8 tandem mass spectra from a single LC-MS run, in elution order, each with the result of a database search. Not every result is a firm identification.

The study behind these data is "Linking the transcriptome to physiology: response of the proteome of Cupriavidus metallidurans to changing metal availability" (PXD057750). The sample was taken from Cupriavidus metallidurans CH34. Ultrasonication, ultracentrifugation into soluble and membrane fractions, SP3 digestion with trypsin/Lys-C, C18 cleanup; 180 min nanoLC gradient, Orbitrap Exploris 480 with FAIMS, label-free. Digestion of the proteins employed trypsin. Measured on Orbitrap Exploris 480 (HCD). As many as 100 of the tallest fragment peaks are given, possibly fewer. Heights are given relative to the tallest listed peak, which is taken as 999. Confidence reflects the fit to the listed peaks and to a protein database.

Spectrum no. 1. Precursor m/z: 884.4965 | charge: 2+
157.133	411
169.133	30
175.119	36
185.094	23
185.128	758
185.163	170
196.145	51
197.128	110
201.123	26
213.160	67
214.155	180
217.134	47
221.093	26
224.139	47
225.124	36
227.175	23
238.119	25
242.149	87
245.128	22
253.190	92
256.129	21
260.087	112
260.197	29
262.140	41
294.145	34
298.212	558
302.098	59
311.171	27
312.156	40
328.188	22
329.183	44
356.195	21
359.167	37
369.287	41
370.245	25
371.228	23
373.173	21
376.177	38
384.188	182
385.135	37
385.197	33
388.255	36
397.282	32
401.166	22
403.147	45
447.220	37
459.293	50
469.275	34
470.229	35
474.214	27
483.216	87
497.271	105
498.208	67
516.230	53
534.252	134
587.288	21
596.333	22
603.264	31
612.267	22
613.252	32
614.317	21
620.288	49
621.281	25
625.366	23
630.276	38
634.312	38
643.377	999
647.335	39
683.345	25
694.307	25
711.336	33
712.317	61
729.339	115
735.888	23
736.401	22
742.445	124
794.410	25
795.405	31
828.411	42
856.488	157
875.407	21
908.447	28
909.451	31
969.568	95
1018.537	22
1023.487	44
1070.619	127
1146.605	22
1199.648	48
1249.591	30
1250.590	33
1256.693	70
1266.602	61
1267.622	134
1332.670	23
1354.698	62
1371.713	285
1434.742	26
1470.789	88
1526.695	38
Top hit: AILVN[Deamidated]GETLNVPSAQIK (prob. 90%)
Peaks accounted for: 260.197 y2; 388.255 y3; 459.293 y4; 643.377 y6; 742.445 y7; 856.488 y8; 969.568 y9; 1070.619 y10; 1256.693 y12; 1371.713 y13; 1470.789 y14; 735.888 y14 2+; 185.128 b2; 298.212 b3; 397.282 b4; 370.245 y3-H2O; 371.228 y3-NH3; 625.366 y6-H2O; 1354.698 y13-NH3; 157.133 a2; 369.287 a4; 169.133 internal VP-CO; 197.128 internal VP; 213.160 internal LV; 214.155 internal QI-CO; 227.175 internal IL; 238.119 internal PSA-H2O; 242.149 internal QI; 256.129 internal PSA; 302.098 internal N[Deamidated]GE; 311.171 internal NVP; 328.188 internal LVN[Deamidated]; 329.183 internal TLN; 384.188 internal PSAQ; 401.166 internal VN[Deamidated]GE; 403.147 internal N[Deamidated]GET; 497.271 internal PSAQI

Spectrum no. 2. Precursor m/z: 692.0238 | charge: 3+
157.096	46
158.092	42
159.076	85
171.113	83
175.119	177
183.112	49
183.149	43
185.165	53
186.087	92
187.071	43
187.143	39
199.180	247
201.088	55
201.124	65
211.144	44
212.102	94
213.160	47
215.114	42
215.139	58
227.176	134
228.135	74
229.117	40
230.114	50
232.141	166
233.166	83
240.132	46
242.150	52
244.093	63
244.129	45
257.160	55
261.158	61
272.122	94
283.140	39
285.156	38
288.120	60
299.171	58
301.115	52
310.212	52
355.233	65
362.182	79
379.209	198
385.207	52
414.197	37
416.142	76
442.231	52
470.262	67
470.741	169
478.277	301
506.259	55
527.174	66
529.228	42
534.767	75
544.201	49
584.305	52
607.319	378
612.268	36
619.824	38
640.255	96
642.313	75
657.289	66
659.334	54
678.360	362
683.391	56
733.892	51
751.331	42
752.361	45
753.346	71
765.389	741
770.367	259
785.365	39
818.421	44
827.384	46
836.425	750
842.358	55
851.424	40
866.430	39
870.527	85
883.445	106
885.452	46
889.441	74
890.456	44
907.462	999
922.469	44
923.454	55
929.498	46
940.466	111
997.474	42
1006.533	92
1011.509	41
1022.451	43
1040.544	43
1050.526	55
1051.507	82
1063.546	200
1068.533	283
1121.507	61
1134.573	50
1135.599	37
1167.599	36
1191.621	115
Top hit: LLQDN[Deamidated]GQIGAGVAASAEVFGR (prob. 95%)
Peaks accounted for: 175.119 y1; 232.141 y2; 379.209 y3; 478.277 y4; 607.319 y5; 678.360 y6; 765.389 y7; 836.425 y8; 907.462 y9; 1006.533 y10; 1063.546 y11; 1191.621 y13; 227.176 b2; 355.233 b3; 470.262 b4; 642.313 b6; 770.367 b7; 883.445 b8; 940.466 b9; 1011.509 b10; 1068.533 b11; 1167.599 b12; 158.092 y1-NH3; 215.114 y2-NH3; 362.182 y3-NH3; 818.421 y8-H2O; 889.441 y9-H2O; 752.361 b7-H2O; 753.346 b7-NH3; 866.430 b8-NH3; 922.469 b9-H2O; 923.454 b9-NH3; 1050.526 b11-H2O; 1051.507 b11-NH3; 199.180 a2; 157.096 internal GV; 159.076 internal AS; 171.113 internal IG; 186.087 internal GQ; 201.088 internal AE; 201.124 internal EV-CO; 212.102 internal AAS-H2O; 228.135 internal AGV; 229.117 internal EV; 230.114 internal AAS; 242.150 internal LQ; 244.093 internal QD; 285.156 internal GAGV; 288.120 internal SAE; 299.171 internal GQI; 301.115 internal N[Deamidated]GQ; 414.197 internal N[Deamidated]GQI; 416.142 internal QDN[Deamidated]G

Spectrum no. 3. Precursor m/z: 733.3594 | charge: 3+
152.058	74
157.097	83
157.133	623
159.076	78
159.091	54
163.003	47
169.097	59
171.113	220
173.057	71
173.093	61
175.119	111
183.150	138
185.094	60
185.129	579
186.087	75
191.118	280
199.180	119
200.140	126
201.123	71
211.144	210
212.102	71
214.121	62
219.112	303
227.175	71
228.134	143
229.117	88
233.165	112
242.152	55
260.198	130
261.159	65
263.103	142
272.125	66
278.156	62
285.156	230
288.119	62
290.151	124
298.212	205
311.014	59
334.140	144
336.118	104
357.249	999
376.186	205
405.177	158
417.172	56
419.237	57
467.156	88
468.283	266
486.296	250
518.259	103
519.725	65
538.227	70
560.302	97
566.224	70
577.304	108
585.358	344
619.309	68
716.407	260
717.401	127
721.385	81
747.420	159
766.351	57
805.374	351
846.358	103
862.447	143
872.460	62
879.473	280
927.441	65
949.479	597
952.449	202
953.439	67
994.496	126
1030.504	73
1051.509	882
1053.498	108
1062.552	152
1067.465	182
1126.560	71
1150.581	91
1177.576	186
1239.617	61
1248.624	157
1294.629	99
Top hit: AIIFDATGN[Deamidated]GSVGDYMVEPLK (prob. 90%)
Peaks accounted for: 260.198 y2; 357.249 y3; 486.296 y4; 585.358 y5; 716.407 y6; 879.473 y7; 994.496 y8; 1051.509 y9; 1150.581 y10; 619.309 y11 2+; 1294.629 y12; 185.129 b2; 298.212 b3; 560.302 b5; 468.283 y4-H2O; 862.447 y7-NH3; 1030.504 b11-H2O; 157.133 a2; 157.097 internal VG; 159.076 internal TG; 173.057 internal GN[Deamidated]; 173.093 internal AT; 183.150 internal PL-CO; 199.180 internal II-CO; 201.123 internal VE-CO; 211.144 internal PL; 227.175 internal II; 229.117 internal VE; 233.165 internal IF-CO; 261.159 internal IF; 263.103 internal FD; 272.125 internal VGD; 288.119 internal DAT; 334.140 internal FDA; 336.118 internal GDY; 376.186 internal IFD; 467.156 internal GDYM

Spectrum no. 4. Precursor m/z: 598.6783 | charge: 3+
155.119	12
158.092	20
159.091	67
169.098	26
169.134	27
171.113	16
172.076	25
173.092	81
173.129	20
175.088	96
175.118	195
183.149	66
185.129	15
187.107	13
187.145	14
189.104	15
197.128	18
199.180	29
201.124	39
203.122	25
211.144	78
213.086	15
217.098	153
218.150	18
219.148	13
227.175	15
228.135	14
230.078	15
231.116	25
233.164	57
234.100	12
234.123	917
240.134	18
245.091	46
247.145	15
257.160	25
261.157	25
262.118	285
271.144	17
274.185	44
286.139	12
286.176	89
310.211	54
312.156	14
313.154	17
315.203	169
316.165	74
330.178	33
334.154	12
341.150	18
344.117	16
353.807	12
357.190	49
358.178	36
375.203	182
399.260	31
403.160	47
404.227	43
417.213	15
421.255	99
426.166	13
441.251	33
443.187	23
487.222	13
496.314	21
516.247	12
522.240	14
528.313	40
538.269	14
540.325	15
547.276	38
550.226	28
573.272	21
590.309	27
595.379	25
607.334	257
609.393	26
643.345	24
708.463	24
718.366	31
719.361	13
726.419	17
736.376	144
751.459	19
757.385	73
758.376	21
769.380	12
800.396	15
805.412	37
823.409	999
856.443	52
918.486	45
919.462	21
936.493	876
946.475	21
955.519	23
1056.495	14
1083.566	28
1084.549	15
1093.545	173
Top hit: TALIPLVMVVNN[Deamidated]NVPAK (prob. 75%) / TALIPLVMVVN[Deamidated]NNVPAK (prob. 5%) / something else (prob. 20%)
Peaks accounted for (first sequence): 218.150 y2; 315.203 y3; 528.313 y5; 643.345 y6; 757.385 y7; 856.443 y8; 955.519 y9; 173.092 b2; 286.176 b3; 399.260 b4; 496.314 b5; 609.393 b6; 708.463 b7; 201.124 y2-NH3

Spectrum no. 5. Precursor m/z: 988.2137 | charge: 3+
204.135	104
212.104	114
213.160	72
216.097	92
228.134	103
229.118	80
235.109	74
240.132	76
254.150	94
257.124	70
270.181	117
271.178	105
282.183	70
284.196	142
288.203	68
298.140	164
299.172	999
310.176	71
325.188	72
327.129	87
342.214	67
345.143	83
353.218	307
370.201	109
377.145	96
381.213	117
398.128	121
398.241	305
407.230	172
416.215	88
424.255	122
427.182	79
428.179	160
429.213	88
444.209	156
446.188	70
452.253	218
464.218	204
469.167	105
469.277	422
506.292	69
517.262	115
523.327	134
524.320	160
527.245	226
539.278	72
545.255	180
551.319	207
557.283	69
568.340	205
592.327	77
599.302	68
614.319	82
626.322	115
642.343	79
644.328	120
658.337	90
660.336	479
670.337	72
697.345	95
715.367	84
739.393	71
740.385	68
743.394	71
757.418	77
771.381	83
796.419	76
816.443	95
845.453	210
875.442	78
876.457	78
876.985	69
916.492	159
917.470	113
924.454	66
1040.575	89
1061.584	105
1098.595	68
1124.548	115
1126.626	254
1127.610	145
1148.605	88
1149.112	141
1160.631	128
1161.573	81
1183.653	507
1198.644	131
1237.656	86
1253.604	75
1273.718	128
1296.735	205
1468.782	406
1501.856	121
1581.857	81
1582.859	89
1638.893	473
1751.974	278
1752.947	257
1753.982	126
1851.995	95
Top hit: ANLVAVVTN[Deamidated]GTAVLGLGDIGPLAGKPVMEGK (prob. 90%)
Peaks accounted for: 204.135 y2; 464.218 y4; 660.336 y6; 845.453 y8; 916.492 y9; 1126.626 y11; 1183.653 y12; 592.327 y12 2+; 1296.735 y13; 1468.782 y15; 1581.857 y16; 1638.893 y17; 1751.974 y18; 1040.575 y22 2+; 1148.605 y24 2+; 299.172 b3; 398.241 b4; 469.277 b5; 568.340 b6; 506.292 y10-H2O 2+; 381.213 b4-NH3; 452.253 b5-NH3; 551.319 b6-NH3; 271.178 a3; 213.160 internal LV; 228.134 internal NL; 229.118 internal DI; 270.181 internal VAV; 282.183 internal PLA; 284.196 internal LVA; 345.143 internal N[Deamidated]GTA; 1149.112 y24 2+ isotope; 1582.859 y16 isotope

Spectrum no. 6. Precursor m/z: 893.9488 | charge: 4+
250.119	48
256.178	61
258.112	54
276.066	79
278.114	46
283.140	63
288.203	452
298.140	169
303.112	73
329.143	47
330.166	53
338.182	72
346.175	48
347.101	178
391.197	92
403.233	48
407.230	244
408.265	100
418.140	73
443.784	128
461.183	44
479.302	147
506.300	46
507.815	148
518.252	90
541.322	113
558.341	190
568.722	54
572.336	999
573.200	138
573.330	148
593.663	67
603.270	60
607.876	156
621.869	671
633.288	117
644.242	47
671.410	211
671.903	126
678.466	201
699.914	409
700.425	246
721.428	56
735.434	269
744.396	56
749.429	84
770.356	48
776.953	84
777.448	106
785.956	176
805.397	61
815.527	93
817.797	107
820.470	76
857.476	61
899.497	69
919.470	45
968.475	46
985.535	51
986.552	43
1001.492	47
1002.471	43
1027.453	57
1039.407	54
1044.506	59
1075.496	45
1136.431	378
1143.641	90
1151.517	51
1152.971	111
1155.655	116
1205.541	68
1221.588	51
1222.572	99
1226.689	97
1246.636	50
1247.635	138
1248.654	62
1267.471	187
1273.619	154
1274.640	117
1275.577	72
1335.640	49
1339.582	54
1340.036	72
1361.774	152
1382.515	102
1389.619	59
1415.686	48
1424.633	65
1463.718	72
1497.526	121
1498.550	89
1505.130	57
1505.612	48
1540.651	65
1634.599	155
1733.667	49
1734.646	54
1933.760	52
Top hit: LNYASSGN[Deamidated]GSLQHVSTELLNEMAGIQITHVPYK (prob. 70%) / LNYASSGNGSLQHVSTELLN[Deamidated]EMAGIQITHVPYK (prob. 10%) / something else (prob. 20%)
Peaks accounted for (first sequence): 407.230 y3; 506.300 y4; 744.396 y6; 857.476 y7; 985.535 y8; 1155.655 y10; 1226.689 y11; 391.197 b3

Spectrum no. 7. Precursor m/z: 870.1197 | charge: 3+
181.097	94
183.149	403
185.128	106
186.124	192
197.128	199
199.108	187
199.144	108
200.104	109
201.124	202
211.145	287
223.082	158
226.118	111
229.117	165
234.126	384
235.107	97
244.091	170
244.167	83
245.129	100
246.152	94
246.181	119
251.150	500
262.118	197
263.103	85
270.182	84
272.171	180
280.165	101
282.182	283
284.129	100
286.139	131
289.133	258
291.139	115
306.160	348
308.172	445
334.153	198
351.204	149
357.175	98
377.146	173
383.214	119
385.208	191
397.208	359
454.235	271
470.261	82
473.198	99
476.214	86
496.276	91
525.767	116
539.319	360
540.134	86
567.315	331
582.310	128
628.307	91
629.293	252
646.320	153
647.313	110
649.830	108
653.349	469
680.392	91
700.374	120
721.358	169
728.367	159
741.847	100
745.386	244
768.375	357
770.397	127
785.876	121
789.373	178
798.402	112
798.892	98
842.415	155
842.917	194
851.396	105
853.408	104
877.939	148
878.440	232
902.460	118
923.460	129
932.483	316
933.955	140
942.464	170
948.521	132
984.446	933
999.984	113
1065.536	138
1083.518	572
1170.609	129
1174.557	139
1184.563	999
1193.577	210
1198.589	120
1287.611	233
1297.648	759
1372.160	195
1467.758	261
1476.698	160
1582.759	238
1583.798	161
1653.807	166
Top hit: VGLDFNVPIAN[Deamidated]GILTVDTDAQAHAR (prob. 98%)
Peaks accounted for: 246.152 y2; 383.214 y3; 582.310 y5; 653.349 y6; 768.375 y7; 984.446 y9; 1083.518 y10; 1184.563 y11; 1297.648 y12; 1467.758 y14; 1582.759 y15; 1653.807 y16; 932.483 y18 2+; 270.182 b3; 385.208 b4; 646.320 b6; 745.386 b7; 628.307 b6-H2O; 629.293 b6-NH3; 728.367 b7-NH3; 244.091 internal AN[Deamidated]G; 282.182 internal PIA; 286.139 internal GLD; 357.175 internal IAN[Deamidated]G; 377.146 internal DFN; 397.208 internal PIAN[Deamidated]; 476.214 internal DFNV; 567.315 internal PIAN[Deamidated]GI

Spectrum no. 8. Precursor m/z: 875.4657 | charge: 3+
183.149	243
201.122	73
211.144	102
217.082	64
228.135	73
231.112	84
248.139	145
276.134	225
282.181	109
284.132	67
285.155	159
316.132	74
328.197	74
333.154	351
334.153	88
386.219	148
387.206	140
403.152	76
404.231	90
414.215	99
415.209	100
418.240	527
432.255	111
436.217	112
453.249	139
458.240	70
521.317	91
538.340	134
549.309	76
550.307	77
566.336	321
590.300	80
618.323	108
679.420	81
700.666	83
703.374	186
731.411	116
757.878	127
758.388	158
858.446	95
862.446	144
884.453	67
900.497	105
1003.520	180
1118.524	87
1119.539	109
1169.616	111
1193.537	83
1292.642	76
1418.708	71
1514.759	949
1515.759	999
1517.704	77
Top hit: QFGVPLAGNLIPWIDK[Carboxymethyl]DLGNGVSR (prob. 35%) / something else (prob. 65%)
Peaks accounted for: 418.240 y4; 1003.520 y9; 1118.524 y10; 1514.759 y13; 757.878 y13 2+; 276.134 b2; 333.154 b3; 884.453 b9; 862.446 y15-NH3 2+; 316.132 b3-NH3; 414.215 b4-H2O; 248.139 a2; 282.181 internal PLA; 285.155 internal GNL; 1515.759 y13 isotope